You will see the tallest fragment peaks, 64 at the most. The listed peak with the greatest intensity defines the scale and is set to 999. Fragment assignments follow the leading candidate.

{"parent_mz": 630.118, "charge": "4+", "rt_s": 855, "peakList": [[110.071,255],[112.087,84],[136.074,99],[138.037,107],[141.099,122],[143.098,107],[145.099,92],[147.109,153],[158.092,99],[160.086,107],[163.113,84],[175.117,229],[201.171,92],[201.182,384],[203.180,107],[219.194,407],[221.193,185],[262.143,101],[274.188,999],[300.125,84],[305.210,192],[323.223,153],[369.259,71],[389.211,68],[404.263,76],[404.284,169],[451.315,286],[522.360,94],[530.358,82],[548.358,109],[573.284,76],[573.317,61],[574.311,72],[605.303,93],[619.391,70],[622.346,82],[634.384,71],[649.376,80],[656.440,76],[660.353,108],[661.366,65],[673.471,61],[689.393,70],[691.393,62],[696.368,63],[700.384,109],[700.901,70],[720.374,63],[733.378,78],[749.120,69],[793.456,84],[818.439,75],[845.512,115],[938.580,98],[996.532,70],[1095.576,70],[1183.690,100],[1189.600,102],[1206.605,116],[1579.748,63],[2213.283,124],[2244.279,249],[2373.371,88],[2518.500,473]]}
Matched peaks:
y1 175.12
y2 274.19
y3 389.21
b1 404.28
b3 673.47
b9 1183.69
b11++ 700.38
b16 2244.28
y1-NH3 158.09
b3-NH3 656.44
b7-NH3 938.58
b11-H2O++ 691.39
int. TDK(itraq8) 649.38
imm. R-NH3 112.09
whole tag 305.21
Top hit: (itraq8)-VIRPGGAVETDK(itraq8)LPSDVR
P(correct): 90%
Elemental formula: C96[13C]14H189N31[15N]2O33
Matched intensity: 31%
Protein match: Iron-sulfur cluster biosynthesis family protein (Ahy_B02g060586, A0A445AIU5)
Organism: Arachis hypogaea

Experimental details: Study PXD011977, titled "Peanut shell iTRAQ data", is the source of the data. Origin (species): Arachis hypogaea. Conditions of this sample: run type: fraction series; material: shell; extract: high-pH reversed-phase peptide fraction; itraq channels: mixed treatment conditions. Enzymatic digestion was performed using trypsin. The instrument used was TripleTOF 5600.